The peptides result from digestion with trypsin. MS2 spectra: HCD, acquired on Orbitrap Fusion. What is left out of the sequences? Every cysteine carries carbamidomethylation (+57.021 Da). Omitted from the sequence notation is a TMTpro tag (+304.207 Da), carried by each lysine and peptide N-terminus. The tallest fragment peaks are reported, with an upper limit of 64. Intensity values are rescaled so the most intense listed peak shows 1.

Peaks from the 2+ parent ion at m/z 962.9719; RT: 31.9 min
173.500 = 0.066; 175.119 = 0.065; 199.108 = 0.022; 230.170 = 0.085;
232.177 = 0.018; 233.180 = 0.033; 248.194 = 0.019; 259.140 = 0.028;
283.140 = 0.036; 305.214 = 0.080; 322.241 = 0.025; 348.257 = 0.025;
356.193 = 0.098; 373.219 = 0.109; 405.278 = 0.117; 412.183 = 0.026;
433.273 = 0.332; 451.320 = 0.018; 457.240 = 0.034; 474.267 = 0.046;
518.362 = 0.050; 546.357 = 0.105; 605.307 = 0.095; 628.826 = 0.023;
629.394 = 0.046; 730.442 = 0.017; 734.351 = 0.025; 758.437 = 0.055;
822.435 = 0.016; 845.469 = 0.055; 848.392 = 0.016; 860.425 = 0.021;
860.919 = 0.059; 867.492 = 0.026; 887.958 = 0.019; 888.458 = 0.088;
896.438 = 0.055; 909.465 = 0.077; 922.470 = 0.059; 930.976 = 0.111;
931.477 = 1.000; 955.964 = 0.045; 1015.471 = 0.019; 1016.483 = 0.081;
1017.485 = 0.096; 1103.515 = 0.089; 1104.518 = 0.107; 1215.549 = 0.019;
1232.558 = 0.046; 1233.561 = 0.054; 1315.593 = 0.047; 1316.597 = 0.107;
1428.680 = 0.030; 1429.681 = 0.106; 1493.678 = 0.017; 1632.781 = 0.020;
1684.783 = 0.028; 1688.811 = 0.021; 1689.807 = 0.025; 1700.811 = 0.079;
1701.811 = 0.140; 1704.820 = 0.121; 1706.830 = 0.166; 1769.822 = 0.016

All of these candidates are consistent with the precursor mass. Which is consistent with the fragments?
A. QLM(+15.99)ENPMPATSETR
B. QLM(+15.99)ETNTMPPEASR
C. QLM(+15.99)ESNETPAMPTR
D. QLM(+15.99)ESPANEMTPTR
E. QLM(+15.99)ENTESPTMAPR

D, QLM(+15.99)ESPANEMTPTR.

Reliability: high, 99%
Marked peaks:
175.12 y1
373.22 y3
474.27 y4
605.31 y5
734.35 y6
848.39 y7
1016.48 y9
1103.52 y10
1232.56 y11
433.27 b1
546.36 b2
822.44 b4
909.47 b5
259.14 y2-17
356.19 y3-17
457.24 y4-17
1315.59 y12-64
1428.68 y13-64
629.39 b3-64
758.44 b4-64
845.47 b5-64
405.28 a1
518.36 a2
930.98 p-64^2+
283.14 internal PAN
412.18 internal PANE
305.21 tag ion
1017.49 y9 isotope
1104.52 y10 isotope
1233.56 y11 isotope